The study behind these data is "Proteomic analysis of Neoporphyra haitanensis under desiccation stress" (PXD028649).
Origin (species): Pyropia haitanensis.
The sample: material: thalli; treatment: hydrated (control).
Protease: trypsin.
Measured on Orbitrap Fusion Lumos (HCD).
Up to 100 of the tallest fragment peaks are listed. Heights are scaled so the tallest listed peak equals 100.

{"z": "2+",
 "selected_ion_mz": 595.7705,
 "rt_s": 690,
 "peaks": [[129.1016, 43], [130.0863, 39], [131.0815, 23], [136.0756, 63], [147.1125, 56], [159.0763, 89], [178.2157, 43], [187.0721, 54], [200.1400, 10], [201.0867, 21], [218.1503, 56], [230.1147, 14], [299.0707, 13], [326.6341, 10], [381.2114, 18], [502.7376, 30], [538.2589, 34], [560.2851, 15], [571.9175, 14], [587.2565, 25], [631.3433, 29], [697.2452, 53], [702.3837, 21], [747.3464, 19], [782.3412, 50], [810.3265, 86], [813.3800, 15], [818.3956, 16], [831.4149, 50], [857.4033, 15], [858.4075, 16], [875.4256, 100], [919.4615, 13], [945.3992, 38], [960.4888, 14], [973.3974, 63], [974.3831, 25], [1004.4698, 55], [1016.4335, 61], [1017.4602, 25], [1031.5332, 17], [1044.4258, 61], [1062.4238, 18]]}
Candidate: unknown